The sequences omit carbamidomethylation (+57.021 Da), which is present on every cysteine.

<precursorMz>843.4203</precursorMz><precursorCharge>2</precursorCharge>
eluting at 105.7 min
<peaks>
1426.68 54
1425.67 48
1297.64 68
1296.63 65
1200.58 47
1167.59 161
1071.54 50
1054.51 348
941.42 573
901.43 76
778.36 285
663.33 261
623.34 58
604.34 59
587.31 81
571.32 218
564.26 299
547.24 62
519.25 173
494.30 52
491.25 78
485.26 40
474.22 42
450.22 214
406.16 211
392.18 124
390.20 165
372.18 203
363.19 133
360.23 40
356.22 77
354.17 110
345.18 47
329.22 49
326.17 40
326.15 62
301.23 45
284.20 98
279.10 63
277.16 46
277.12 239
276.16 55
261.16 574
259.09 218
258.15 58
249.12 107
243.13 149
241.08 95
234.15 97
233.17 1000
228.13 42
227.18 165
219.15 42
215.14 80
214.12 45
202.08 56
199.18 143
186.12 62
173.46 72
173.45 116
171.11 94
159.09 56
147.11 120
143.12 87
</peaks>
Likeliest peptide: LFEELLYDVNSSEK
Match confidence: 0.99
Molecular formula: C76H116N16O27
Monoisotopic mass: 1684.8196 Da
Backbone bonds with an ion: 12 of 13
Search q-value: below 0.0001
Protein: Polysaccharide biosynthesis protein (cap5D, D5RFH5)
Taxon: Fusobacterium nucleatum
Peaks accounted for: y1 (147.11); y2 (276.16); y3 (363.19); y4 (450.22); y5 (564.26); y6 (663.33); y7 (778.36); y8 (941.42); y9 (1054.51); y10 (1167.59); y11 (1296.63); y12 (1425.67); b2 (261.16); b3 (390.20); b4 (519.25); y2-H2O (258.15); y3-H2O (345.18); y5-NH3 (547.24); a2 (233.17); a4 (491.25); internal-VN-CO (186.12); internal-LL-CO (199.18); internal-NS (202.08); internal-VN (214.12); internal-EL-CO (215.14); internal-LL (227.18); internal-EE-H2O (241.08); internal-EL (243.13); internal-FE-CO (249.12); internal-EE (259.09); internal-FE (277.12); internal-LY (277.16); internal-YD (279.10); internal-EEL-H2O (354.17); internal-ELL (356.22); internal-EEL (372.18); internal-LYD (392.18); internal-FEE (406.16); internal-EELL (485.26); y11 isotope (1297.64); y12 isotope (1426.68)

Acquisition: The biological source of the sample is Fusobacterium nucleatum subsp. nucleatum ATCC 23726. Sample conditions: strain: ATCC 23726; material: cells; genome: NZ_CP028109.1. The enzyme used for digestion was trypsin. Fragmentation by HCD; spectra measured on Orbitrap Fusion.